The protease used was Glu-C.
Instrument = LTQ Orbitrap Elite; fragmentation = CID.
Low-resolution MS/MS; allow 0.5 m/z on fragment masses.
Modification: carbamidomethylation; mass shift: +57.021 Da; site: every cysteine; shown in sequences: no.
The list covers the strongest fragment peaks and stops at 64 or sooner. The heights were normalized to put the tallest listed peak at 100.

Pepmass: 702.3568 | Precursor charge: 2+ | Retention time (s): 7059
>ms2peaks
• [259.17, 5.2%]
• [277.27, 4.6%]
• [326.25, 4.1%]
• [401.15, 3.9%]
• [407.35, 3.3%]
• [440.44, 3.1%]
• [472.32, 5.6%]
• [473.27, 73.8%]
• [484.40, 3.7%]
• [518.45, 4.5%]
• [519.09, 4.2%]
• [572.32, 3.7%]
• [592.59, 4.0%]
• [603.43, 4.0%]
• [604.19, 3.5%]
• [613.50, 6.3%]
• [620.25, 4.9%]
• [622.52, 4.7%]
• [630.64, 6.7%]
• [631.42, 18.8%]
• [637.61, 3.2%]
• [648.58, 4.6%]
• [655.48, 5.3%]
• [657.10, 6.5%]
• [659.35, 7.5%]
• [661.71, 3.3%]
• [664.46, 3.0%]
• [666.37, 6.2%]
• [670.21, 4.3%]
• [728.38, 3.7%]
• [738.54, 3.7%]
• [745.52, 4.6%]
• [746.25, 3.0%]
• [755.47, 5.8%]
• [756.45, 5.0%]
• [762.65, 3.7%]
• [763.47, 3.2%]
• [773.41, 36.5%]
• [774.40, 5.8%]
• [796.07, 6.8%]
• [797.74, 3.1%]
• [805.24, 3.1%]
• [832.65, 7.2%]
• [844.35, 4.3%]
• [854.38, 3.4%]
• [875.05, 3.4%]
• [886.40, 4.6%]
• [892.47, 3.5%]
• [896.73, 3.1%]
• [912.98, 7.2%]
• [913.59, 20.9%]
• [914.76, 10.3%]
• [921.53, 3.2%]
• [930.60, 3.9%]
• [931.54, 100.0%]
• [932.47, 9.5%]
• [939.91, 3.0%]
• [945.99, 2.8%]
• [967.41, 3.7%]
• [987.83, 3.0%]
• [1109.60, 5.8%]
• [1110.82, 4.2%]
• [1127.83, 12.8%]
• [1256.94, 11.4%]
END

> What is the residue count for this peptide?
Residue count: 13.

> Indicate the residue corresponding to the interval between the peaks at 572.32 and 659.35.
Observed 87.03, residue mass 87.03, matched to serine (S).

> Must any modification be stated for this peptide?
No, there is none to report.

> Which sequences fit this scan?
AFADLINSVPVEE
Conf.: secure

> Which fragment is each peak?
* 277.27 = y2+
* 473.27 = y4+
* 572.32 = y5+
* 659.35 = y6+
* 773.41 = y7+
* 518.45 = b5+
* 631.42 = b6+
* 745.52 = b7+
* 931.54 = b9+
* 1127.83 = b11+
* 259.17 = y2-H2O+
* 755.47 = y7-H2O+
* 728.38 = b7-NH3+
* 913.59 = b9-H2O+
* 1109.60 = b11-H2O+
* 603.43 = a6+
* 774.40 = y7+ isotope
* 914.76 = b9-H2O+ isotope
* 932.47 = b9+ isotope